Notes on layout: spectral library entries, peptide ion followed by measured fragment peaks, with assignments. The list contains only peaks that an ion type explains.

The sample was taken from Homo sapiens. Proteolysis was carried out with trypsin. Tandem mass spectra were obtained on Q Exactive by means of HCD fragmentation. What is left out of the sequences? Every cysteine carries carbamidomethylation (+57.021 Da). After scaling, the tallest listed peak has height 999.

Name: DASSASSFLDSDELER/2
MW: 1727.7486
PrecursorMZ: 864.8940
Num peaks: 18
120.083 108 immonium F
159.077 161 a2
175.121 449 y1
187.074 319 b2
201.126 104 int LD-CO
229.122 174 int LD
256.094 180 b3-H2O
274.104 180 b3
304.164 102 y2
343.129 269 b4-H2O
414.168 235 b5-H2O
417.250 108 y3
748.357 379 y6
976.472 669 y8
1123.544 568 y9
1210.574 583 y10
1297.600 999 y11
1368.645 273 y12
Confidence in the match: 0.99

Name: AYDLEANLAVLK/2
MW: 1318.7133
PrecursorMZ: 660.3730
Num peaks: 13
102.056 137 immonium E
129.104 385 y1-H2O
130.087 171 y1-NH3
136.077 999 immonium Y
147.112 398 y1
207.116 874 a2
235.111 378 b2
260.199 357 y2
299.174 270 int ANL
350.139 591 b3
728.455 331 y7
857.516 395 y8
970.594 158 y9
Confidence in the match: 0.99

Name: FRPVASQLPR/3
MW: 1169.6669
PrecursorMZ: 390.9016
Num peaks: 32
84.045 434 immonium Q-NH3
86.097 999 immonium L/I
101.072 265 immonium Q
112.088 73 immonium R-NH3
120.082 824 immonium F
136.591 77 y2++
143.120 216 int VA-CO
158.094 82 y1-NH3
159.076 68 int AS
169.136 106 int PV-CO
171.115 72 int VA
175.121 592 y1
197.131 126 int PV
216.100 156 int SQ
255.148 216 y2-NH3
272.175 835 y2
286.174 125 b5++
287.152 209 b2-NH3
304.180 191 b2
320.684 82 b6-H2O++
329.694 69 b6++
385.260 559 y3
472.308 187 a4
496.296 264 y4-NH3
500.304 495 b4
513.322 284 y4
571.343 447 b5
583.327 102 y5-NH3
600.353 283 y5
640.364 142 b6-H2O
658.379 99 b6
786.427 143 b7
Confidence in the match: 0.99

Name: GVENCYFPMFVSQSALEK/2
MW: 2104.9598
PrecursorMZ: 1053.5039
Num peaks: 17
157.099 60 b2
286.142 43 b3
438.144 60 int NCY
547.314 81 y5
560.222 58 b5
762.406 219 y7
861.468 97 y8
870.359 46 b7
990.520 50 y9-H2O
1008.549 163 y9
1139.564 42 y10
1219.587 39 y11-NH3
1236.623 999 y11
1383.686 295 y12
1384.690 371 y12 isotope
1546.751 132 y13
1706.766 49 y14
Confidence in the match: 0.99